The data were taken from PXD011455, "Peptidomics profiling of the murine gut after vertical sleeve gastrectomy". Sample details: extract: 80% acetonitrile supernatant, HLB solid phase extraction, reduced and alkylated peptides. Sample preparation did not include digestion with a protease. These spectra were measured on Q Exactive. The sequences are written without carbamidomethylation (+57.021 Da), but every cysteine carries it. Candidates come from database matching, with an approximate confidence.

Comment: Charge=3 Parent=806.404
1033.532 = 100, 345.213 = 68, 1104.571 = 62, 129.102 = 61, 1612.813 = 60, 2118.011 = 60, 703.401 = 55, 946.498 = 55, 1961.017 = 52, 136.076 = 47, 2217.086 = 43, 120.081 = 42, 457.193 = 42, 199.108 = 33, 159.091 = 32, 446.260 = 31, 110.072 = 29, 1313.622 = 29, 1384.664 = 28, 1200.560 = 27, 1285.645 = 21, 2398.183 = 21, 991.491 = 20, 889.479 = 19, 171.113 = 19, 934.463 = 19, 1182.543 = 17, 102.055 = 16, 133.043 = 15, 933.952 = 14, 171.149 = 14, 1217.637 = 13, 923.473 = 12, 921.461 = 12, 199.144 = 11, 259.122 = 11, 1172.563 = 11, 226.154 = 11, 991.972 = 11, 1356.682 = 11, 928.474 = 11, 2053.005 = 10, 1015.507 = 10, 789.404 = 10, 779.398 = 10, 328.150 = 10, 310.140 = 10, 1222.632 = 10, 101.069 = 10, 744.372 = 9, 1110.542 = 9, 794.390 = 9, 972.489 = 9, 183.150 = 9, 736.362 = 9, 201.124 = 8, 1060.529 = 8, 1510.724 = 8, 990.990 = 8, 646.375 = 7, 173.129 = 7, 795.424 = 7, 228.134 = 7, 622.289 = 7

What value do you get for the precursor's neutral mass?
Evaluating 3 × (m/z − 1.00728) gives 2416.190 Da.

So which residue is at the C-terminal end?
Lysine, K.

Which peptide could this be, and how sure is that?
PTEEPKLGSTCLASGWGSITPTK, almost certain, 99%

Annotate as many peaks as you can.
{"102.055": "imm. E", "129.102": "y1-H2O", "133.043": "imm. C(cam)", "159.091": "imm. W", "171.113": "a2", "173.129": "internal-SI-CO", "199.108": "b2", "201.124": "internal-SI", "226.154": "internal-PK", "310.140": "b3-H2O", "328.150": "b3", "345.213": "y3", "446.260": "y4", "457.193": "b4", "646.375": "y6", "703.401": "y7", "736.362": "b14 2+", "795.424": "b7", "889.479": "y8", "921.461": "b9-H2O", "923.473": "y18-H2O 2+", "946.498": "y9", "972.489": "y19-NH3 2+", "1033.532": "y10", "1104.571": "y11", "1172.563": "a11", "1182.543": "b11-H2O", "1200.560": "b11", "1356.682": "a13", "1384.664": "b13", "1510.724": "b15-H2O", "1961.017": "y19"}

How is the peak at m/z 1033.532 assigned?
The ion observed at m/z 1033.532 is y10. It represents the last 10 residues (SGWGSITPTK), charge 1+.

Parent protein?
Kallikrein 1-related peptidase b3 (Klk1b3, P00756), residues 142 to 164; the same sequence is also encoded elsewhere (other genes: 4).